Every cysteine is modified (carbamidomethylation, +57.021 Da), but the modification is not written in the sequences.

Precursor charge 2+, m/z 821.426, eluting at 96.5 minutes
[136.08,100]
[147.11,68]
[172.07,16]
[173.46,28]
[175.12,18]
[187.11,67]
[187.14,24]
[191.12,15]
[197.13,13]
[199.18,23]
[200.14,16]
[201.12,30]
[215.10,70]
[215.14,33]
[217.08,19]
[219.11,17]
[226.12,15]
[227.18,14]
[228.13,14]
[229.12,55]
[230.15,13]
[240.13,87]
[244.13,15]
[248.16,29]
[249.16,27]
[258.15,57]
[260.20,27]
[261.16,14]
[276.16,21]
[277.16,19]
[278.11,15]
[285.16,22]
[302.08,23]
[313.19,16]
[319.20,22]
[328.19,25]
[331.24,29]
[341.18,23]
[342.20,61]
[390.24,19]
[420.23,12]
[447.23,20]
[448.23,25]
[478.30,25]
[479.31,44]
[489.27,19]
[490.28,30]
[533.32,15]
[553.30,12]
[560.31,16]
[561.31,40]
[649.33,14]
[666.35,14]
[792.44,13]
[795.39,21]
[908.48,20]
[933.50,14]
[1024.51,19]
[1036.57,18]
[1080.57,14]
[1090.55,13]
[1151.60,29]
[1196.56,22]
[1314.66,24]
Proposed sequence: DVIYDKIENYIEK (99%)
Mods: none
Monoisotopic mass: 1640.8298 Da
Explained intensity: 32%
Backbone bonds with an ion: 10 of 12
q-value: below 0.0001
From protein: Tetratricopeptide repeat protein (HMPREF0397_0379, D5RAZ4)
Residues: 250-262
Protein's organism: Fusobacterium nucleatum
Precursor neutral mass: 1640.837 Da
Order not fixed by the main ion series: D1-V2, Y10-I11
Fragment annotation:
imm(Y)	136.08
y1	147.11
a2	187.11
b2	215.10
y2-H2O	258.15
y2	276.16
b3	328.19
y5	666.35
y6	795.39
y7	908.48
y8	1036.57
b9	1090.55
y9	1151.60
y10	1314.66

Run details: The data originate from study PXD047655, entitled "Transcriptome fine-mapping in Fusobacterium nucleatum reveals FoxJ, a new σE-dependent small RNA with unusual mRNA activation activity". Sample species: Fusobacterium nucleatum subsp. nucleatum ATCC 23726. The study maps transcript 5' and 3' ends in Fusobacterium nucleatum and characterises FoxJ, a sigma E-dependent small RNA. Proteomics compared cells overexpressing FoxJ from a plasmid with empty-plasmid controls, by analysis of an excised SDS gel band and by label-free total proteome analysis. Recorded for this sample: strain: ATCC 23726; material: cells; genome: NZ_CP028109.1. The sample was digested using trypsin. Acquired on Orbitrap Fusion with HCD.